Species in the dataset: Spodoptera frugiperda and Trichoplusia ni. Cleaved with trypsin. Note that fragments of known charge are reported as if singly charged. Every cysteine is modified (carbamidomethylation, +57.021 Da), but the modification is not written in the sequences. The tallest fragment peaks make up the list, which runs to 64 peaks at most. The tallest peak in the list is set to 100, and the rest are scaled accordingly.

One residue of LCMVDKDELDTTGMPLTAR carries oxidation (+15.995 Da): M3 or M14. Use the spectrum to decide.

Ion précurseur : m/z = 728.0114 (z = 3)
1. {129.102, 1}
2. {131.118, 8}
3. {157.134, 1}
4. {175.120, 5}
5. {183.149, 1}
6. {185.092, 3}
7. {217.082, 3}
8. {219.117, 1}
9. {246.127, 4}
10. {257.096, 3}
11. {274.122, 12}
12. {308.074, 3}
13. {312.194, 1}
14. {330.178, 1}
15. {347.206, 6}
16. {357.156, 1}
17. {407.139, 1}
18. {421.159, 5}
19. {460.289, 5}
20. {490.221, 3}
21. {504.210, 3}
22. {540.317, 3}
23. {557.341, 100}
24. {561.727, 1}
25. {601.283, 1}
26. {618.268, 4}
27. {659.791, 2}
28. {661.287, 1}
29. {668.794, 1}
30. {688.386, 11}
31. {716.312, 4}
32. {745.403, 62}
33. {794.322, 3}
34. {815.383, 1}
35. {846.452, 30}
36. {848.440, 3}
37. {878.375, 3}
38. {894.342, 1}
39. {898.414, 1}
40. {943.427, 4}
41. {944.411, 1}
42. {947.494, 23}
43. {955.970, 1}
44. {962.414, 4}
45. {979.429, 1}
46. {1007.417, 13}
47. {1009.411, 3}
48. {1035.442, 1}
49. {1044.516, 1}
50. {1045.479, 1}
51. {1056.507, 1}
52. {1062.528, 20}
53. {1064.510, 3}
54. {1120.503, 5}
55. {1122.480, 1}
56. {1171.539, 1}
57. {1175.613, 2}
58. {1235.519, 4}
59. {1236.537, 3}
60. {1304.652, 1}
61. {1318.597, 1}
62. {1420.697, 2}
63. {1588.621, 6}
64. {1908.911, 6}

M3 accounts for y7+ at 745.403, y8+ at 846.452 and y9+ at 947.494, which M14 cannot do. The site is M3, that is, LCM[Oxidation]VDKDELDTTGMPLTAR.

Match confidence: 99%
Fragment annotation: y1+ 175.12; int DT 217.08; a2+ 246.13; b2+ 274.12; int CM[Oxidation] 308.07; int PLT 312.19; y3-NH3+ 330.18; y3+ 347.21; b3+ 421.16; y4+ 460.29; b8++ 504.21; y5-NH3+ 540.32; y5+ 557.34; b10++ 618.27; b11-H2O++ 659.79; b11++ 668.79; y6+ 688.39; y7+ 745.40; y8+ 846.45; b7+ 878.38; b8-CH4SO+ 943.43; y9+ 947.49; a8+ 979.43; b8+ 1007.42; y10-H2O+ 1044.52; b9-CH4SO+ 1056.51; y10+ 1062.53; b9+ 1120.50; y11+ 1175.61; b10+ 1235.52; y12+ 1304.65; y17+ 1908.91